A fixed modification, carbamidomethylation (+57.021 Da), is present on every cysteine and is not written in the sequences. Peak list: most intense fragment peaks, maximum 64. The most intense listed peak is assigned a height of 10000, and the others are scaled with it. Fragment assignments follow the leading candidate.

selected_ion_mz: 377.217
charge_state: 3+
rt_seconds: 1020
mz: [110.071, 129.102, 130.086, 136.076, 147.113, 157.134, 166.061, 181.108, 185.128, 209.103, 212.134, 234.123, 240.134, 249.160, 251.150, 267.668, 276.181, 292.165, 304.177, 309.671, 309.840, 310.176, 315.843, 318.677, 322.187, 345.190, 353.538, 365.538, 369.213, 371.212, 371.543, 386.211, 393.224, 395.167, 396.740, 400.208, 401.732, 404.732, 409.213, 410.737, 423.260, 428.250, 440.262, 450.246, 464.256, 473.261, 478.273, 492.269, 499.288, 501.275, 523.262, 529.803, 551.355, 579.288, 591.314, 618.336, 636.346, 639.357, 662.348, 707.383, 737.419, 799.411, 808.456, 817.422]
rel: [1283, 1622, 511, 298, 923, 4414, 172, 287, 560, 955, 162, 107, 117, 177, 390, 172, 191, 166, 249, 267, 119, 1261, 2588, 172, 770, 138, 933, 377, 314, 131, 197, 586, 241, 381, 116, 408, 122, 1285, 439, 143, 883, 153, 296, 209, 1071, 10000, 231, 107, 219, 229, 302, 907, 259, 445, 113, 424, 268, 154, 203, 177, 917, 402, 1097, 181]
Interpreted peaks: y(1) 147.113; y(2) 310.176; y(3) 423.260; y(3)²⁺ 212.134; y(4) 551.355; y(4)²⁺ 276.181; y(6) 737.419; y(6)²⁺ 369.213; y(7) 808.456; y(7)²⁺ 404.732; y(8)²⁺ 473.261; y(8)³⁺ 315.843; y(9)²⁺ 529.803; y(9)³⁺ 353.538; b(2) 185.128; b(3) 322.187; b(4) 393.224; b(5) 450.246; b(6) 579.288; b(7) 707.383; b(8)²⁺ 410.737; b(9)²⁺ 492.269; y(1)-H2O 129.102; y(1)-NH3 130.086; y(2)-H2O 292.165; y(4)-NH3²⁺ 267.668; y(8)-H2O²⁺ 464.256; b(3)-H2O 304.177; b(7)-H2O²⁺ 345.190; b(8)-H2O²⁺ 401.732; a(2) 157.134; precursor-H2O³⁺ 371.212; precursor-NH3³⁺ 371.543; int HA-CO 181.108; int HA 209.103; int IH 251.150; int HAGE 395.167; int GEKL 428.250; H immonium 110.071; Y immonium 136.076
Best match: AIHAGEKLYK (99%)
Chemical formula: C52H84N14O14 | Theoretical neutral mass: 1128.6291 Da | Intensity explained: 86% | Backbone bonds with an ion: 9 of 9 | Neutral mass: 1128.629 Da | Residues whose order the peaks leave open: none

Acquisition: Sample conditions: run type: standard. The method of fragmentation was HCD. Source: synthetic peptides.